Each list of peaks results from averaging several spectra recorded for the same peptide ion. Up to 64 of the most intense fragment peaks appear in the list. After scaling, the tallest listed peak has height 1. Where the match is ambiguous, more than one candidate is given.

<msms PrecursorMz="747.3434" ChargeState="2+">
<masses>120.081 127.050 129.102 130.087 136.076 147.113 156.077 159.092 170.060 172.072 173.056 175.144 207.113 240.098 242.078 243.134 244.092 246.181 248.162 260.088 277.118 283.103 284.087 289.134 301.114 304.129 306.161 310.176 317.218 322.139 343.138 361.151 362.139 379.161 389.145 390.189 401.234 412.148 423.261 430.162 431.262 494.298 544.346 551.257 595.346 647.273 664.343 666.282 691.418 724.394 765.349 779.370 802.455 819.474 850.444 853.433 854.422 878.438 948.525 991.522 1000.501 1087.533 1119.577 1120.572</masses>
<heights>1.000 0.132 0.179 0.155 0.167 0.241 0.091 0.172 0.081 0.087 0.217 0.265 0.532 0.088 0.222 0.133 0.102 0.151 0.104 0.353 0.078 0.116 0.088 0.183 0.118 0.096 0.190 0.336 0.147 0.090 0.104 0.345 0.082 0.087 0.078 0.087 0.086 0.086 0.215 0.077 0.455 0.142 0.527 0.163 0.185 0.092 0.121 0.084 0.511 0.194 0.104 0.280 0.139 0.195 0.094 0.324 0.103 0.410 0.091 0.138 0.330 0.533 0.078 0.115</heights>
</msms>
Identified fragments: y1+ +K = 147.113 | y2+ +Y = 310.176 | y3+ +L = 423.261 | y4+ +A = 494.298 | y5+ +T = 595.346 | y6+ +E = 724.394 | y7+ +E = 853.433 | y8+ +F = 1000.501 | y9+ +S = 1087.533 | b2+ +GD = 173.056 | b3+ +S = 260.088 | y1-H2O+ = 129.102 | y1-NH3+ = 130.087 | b3-H2O+ = 242.078 | b4-H2O+ = 389.145 | int(SFS-H2O) = 304.129 | int(SFS) = 322.139 | imm. F = 120.081 | imm. Y = 136.076 | y7+ M+1 = 854.422
Possible peptides:
1. GDSFSFEETALYK - 99%
Modifications: none
Chemical formula: C68H96N14O24
Theoretical neutral mass: 1492.6722 Da
Organism: Escherichia coli
Order taken from the database: G1-D2

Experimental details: The specimen is from Escherichia coli. The fragmentation method was HCD.